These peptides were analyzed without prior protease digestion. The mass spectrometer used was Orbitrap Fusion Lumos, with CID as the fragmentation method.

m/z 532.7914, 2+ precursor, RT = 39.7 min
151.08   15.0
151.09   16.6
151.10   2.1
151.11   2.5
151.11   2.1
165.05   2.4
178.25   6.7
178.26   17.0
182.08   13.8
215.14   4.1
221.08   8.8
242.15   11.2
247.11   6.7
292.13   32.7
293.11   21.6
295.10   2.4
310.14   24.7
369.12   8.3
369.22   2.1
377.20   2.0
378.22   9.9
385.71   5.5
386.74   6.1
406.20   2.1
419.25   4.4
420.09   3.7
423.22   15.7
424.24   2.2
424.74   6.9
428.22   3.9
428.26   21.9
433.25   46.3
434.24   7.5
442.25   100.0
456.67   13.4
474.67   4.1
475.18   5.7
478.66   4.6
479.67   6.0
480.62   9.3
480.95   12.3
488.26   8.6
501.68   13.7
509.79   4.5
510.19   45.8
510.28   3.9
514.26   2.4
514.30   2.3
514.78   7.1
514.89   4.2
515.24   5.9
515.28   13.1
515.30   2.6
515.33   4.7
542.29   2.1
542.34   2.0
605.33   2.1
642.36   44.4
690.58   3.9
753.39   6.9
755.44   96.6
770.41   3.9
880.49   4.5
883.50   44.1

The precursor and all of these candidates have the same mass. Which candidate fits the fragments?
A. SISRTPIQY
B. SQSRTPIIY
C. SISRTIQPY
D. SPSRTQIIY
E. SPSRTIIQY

Answer E: SPSRTIIQY.

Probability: 99%
Peaks accounted for:
m/z 442.25: b8^2+
m/z 755.44: b7
m/z 433.25: b8-H2O^2+
m/z 642.36: b6
m/z 883.50: b8
m/z 292.13: y2-H2O
m/z 310.14: y2
m/z 293.11: y2-NH3
m/z 423.22: y3
m/z 182.08: y1
m/z 242.15: int. IQ
m/z 378.22: b7^2+
m/z 880.49: y7
m/z 215.14: int. TI
m/z 428.22: b4
m/z 369.22: b7-H2O^2+
m/z 406.20: y3-NH3